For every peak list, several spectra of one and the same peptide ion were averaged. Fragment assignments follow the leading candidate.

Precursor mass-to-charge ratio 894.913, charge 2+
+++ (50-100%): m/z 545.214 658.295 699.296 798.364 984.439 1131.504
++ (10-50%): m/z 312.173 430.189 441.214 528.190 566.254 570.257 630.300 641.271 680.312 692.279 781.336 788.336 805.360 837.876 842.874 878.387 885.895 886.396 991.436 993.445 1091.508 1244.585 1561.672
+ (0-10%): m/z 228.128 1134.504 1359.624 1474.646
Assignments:
| m/z | ion |
|---|---|
| 312.173 | y2 +HR |
| 441.214 | y3 +E |
| 570.257 | y4 +E |
| 699.296 | y5 +E |
| 798.364 | y6 +V |
| 984.439 | y7 +W |
| 1131.504 | y8 +F |
| 566.254 | y8^2 |
| 1244.585 | y9 +I |
| 1359.624 | y10 +D |
| 680.312 | y10^2 |
| 1474.646 | y11 +D |
| 1561.672 | y12 +S |
| 781.336 | y12^2 |
| 837.876 | y13^2 +I |
| 228.128 | b2 +NI |
| 430.189 | b4 +SD |
| 545.214 | b5 +D |
| 658.295 | b6 +I |
| 805.360 | b7 +F |
| 991.436 | b8 +W |
| 528.190 | b5-NH3 |
| 641.271 | b6-NH3 |
| 788.336 | b7-NH3 |
| 630.300 | a6 |
| 885.895 | prec-H2O^2 |
| 886.396 | prec-NH3^2 |
Leading candidate: NISDDIFWVEEEHR
Confidence: 0.99
Modifications: none
Chemical formula: C79H113N21O27
Explained intensity: 93%
Residues the ladder does not order: H13-R14

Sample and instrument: The sample was prepared from Zea mays. Fragmentation was carried out by CID.